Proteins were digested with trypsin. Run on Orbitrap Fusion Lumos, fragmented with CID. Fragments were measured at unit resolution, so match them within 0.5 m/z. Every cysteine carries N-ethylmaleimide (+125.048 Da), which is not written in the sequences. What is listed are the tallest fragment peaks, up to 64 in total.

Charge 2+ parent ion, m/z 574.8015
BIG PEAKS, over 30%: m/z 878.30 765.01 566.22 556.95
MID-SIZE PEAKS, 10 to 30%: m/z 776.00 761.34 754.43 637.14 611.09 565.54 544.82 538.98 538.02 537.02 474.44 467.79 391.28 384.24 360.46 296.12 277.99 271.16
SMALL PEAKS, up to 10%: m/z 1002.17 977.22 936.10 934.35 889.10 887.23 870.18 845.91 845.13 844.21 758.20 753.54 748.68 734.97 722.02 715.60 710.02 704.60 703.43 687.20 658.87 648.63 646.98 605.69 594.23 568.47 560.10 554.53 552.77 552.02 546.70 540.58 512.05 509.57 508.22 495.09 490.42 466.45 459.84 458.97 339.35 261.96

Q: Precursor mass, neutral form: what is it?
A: It is 1147.588 Da, since (m/z − 1.00728) × 2 gives that value.

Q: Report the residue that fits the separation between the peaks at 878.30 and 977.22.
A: Difference 98.92, in line with valine (V) (residue mass 99.07).

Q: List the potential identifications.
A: GNVLQVFEDK
Confidence: 99%

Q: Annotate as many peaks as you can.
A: y2 = 261.96 | b3 = 271.16 | b4 = 384.24 | b5-NH3 = 495.09 | b5 = 512.05 | y4 = 538.02 | y4 isotope = 538.98 | precursor-H2O++ = 565.54 | b6-NH3 = 594.23 | b6 = 611.09 | y5 = 637.14 | b7 = 758.20 | y6 = 765.01 | b8-NH3 = 870.18 | y7 = 878.30 | b8 = 887.23 | y8 = 977.22 | b9 = 1002.17

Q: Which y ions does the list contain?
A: y2, y4, y5, y6, y7 and y8.

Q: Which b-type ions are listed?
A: b3, b4, b5, b6, b7, b8 and b9.

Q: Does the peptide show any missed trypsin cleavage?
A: None.

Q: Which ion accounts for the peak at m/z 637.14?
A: For m/z 637.14, the assignment is y5: the last 5 residues (VFEDK), charge 1+.